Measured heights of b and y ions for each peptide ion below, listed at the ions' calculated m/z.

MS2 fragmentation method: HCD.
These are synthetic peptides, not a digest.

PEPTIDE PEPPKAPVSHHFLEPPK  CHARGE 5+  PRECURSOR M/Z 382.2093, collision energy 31
147.113 / 33 y_1
171.113 / 20 y_3²⁺
227.103 / 62 b_2
244.166 / 100 y_2
275.155 / 2 b_5²⁺
310.674 / 15 b_6²⁺
324.155 / 6 b_3
341.218 / 96 y_3
359.200 / 10 b_7²⁺
393.209 / 27 b_11³⁺
408.734 / 7 b_8²⁺
429.900 / 3 y_11³⁺
442.231 / 19 b_12³⁺
452.250 / 21 b_9²⁺
470.261 / 4 y_4
479.926 / 3 b_13³⁺
502.769 / 4 y_8²⁺
520.780 / 15 b_10²⁺
546.285 / 4 y_9²⁺
549.303 / 6 b_5
589.309 / 16 b_11²⁺
620.340 / 7 b_6
867.472 / 4 y_7
1040.552 / 5 b_10

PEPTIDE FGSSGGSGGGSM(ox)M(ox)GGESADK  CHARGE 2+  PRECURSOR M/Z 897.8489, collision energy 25
147.113 / 32 y_1
205.097 / 16 b_2
262.140 / 49 y_2
292.129 / 12 b_3
333.177 / 38 y_3
379.161 / 15 b_4
420.209 / 87 y_4
436.183 / 14 b_5
493.204 / 23 b_6
549.251 / 16 y_5
580.236 / 24 b_7
606.273 / 26 y_6
608.234 / 9 y_13²⁺
637.258 / 16 b_8
663.294 / 53 y_7
680.261 / 14 y_15²⁺
694.279 / 25 b_9
708.772 / 47 y_16²⁺
751.301 / 11 b_10
752.288 / 83 y_17²⁺
795.804 / 100 y_18²⁺
810.330 / 41 y_8
824.315 / 57 y_19²⁺
838.333 / 11 b_11
957.365 / 24 y_9
985.368 / 14 b_12
1044.397 / 20 y_10
1101.419 / 50 y_11
1158.440 / 42 y_12
1215.462 / 90 y_13
1302.494 / 46 y_14
1359.515 / 43 y_15
1375.489 / 24 b_16
1416.537 / 44 y_16
1503.569 / 14 y_17
1648.585 / 14 b_19

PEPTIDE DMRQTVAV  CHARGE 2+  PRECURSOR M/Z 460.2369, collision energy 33
118.086 / 88 y_1
189.123 / 82 y_2
247.075 / 7 b_2
316.645 / 19 b_5²⁺
403.176 / 14 b_3
531.234 / 18 b_4
632.282 / 100 b_5
731.350 / 80 b_6
802.388 / 56 b_7

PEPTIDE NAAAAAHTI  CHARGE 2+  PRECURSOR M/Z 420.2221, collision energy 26
132.102 / 1 y_1
186.087 / 83 b_2
221.126 / 1 y_4²⁺
233.150 / 5 y_2
256.645 / 1 y_5²⁺
257.124 / 37 b_3
292.164 / 4 y_6²⁺
304.151 / 1 b_7²⁺
327.682 / 2 y_7²⁺
328.162 / 7 b_4
354.675 / 1 b_8²⁺
363.201 / 1 y_8²⁺
370.208 / 24 y_3
399.199 / 2 b_5
441.246 / 19 y_4
470.236 / 1 b_6
512.283 / 33 y_5
583.320 / 73 y_6
654.357 / 100 y_7
725.394 / 8 y_8

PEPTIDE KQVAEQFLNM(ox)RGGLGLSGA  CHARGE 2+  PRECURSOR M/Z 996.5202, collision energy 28
234.108 / 20 y_3
257.161 / 40 b_2
347.193 / 6 y_4
356.229 / 100 b_3
404.214 / 12 y_5
427.266 / 52 b_4
517.298 / 8 y_6
556.309 / 65 b_5
574.320 / 8 y_7
631.341 / 12 y_8
684.367 / 41 b_6
709.864 / 4 b_12²⁺
738.375 / 12 b_13²⁺
783.391 / 5 y_15²⁺
787.442 / 32 y_9
794.917 / 58 b_14²⁺
823.428 / 37 b_15²⁺
831.436 / 39 b_7
879.970 / 84 b_16²⁺
923.486 / 60 b_17²⁺
932.473 / 18 y_18²⁺
934.477 / 26 y_10
944.520 / 54 b_8
951.996 / 24 b_18²⁺
1048.520 / 70 y_11
1058.563 / 17 b_9
1161.604 / 38 y_12
1308.673 / 33 y_13
1361.699 / 6 b_11
1436.731 / 19 y_14

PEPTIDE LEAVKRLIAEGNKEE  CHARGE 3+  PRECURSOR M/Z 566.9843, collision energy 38
148.060 / 22 y_1
243.134 / 100 b_2
277.103 / 5 y_2
314.171 / 29 b_3
349.221 / 5 b_6²⁺
405.198 / 20 y_3
405.763 / 4 b_7²⁺
413.239 / 1 b_4
462.305 / 1 b_8²⁺
519.241 / 3 y_4
562.345 / 2 b_10²⁺
576.262 / 10 y_5
579.809 / 2 y_10²⁺
590.856 / 11 b_11²⁺
643.857 / 10 y_11²⁺
647.878 / 6 b_12²⁺
693.391 / 7 y_12²⁺
697.436 / 5 b_6
705.305 / 4 y_6
728.910 / 18 y_13²⁺
776.342 / 7 y_7
793.431 / 8 y_14²⁺
810.520 / 10 b_7
889.426 / 1 y_8
923.604 / 2 b_8
994.641 / 2 b_9
1002.510 / 1 y_9
1123.683 / 1 b_10
1158.611 / 1 y_10
1180.705 / 5 b_11
1286.706 / 1 y_11
1294.748 / 2 b_12